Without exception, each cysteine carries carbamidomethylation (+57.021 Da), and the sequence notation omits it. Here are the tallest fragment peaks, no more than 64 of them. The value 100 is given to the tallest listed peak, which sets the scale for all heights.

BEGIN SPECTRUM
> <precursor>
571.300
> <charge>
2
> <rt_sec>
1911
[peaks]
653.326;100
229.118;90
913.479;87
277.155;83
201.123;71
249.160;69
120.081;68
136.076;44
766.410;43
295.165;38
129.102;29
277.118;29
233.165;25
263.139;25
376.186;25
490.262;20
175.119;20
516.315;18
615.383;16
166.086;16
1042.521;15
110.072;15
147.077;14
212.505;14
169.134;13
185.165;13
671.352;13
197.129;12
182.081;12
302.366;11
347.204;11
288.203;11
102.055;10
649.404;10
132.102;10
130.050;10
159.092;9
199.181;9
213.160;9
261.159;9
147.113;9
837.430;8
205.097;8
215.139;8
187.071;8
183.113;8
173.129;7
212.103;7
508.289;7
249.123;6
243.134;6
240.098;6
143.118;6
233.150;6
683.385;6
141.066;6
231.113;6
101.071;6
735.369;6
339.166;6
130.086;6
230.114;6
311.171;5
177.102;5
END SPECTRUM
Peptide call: VEFIYE(me)ATR
Confidence: good
Theoretical neutral mass: 1140.5815 Da
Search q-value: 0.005
Neutral mass: 1140.585 Da
What each peak is: 102.055 (E immonium), 120.081 (F immonium), 136.076 (Y immonium), 175.119 (y1), 201.123 (a2), 229.118 (b2), 233.165 (FI-CO internal), 249.123 (EF-CO internal), 249.160 (IY-CO internal), 261.159 (FI internal), 277.118 (EF internal), 277.155 (IY internal), 347.204 (y3), 376.186 (b3), 490.262 (y4), 653.326 (y5), 766.410 (y6), 913.479 (y7), 1042.521 (y8)

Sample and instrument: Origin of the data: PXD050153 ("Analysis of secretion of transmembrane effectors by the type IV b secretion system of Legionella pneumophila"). The specimen is from Legionella pneumophila. Digest: trypsin. For these measurements the instrument was Q Exactive and fragmentation was done by HCD.